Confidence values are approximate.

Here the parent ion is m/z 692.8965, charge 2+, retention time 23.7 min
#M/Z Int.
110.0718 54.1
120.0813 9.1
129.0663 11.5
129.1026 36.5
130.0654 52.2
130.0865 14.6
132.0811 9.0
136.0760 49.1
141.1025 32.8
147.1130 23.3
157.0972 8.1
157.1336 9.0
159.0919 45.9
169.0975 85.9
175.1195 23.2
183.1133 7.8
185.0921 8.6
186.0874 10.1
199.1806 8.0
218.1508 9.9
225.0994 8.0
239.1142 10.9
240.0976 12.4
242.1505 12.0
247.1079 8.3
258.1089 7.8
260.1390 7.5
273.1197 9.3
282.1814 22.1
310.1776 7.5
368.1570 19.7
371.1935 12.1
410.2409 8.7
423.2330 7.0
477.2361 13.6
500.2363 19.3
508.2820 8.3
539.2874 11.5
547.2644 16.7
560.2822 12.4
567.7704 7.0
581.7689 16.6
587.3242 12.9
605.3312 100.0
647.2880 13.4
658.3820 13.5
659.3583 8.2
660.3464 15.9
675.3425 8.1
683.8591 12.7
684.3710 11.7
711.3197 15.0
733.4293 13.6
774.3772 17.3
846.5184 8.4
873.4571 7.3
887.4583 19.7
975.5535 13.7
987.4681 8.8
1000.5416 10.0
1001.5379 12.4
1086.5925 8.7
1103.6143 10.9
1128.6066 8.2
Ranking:
  PAIQELKPPTYK: 99%
Modifications: none | Chemical formula: C65H105N15O18 | Monoisotopic mass: 1383.7762 Da | Precursor mass error: +1.6 ppm | Intensity explained: 43% | Bond coverage: 9 of 11 | Protein match: Small ribosomal subunit protein mS22 (MRPS22, P82650) | Residues: 93-104 | Measured neutral mass: 1383.778 Da | Order not fixed by the main ion series: P1-A2, P9-T10
Peak assignments:
ion	m/z
y1-H2O	129.1026
y1-NH3	130.0865
Imm-Y	136.0760
a2	141.1025
y1	147.1130
b2	169.0975
b3	282.1814
y2	310.1776
internal IQE	371.1935
b4	410.2409
y4	508.2820
b5	539.2874
y5-H2O	587.3242
y5	605.3312
y6	733.4293
y7	846.5184
y8	975.5535
y9-NH3	1086.5925
y9	1103.6143

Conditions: organism=Homo sapiens. Sample details: strain: HEK293T; material: cells; treatment: bait: NME4. Protease for the digest: trypsin. Note that the data were acquired on Q Exactive HF with HCD fragmentation.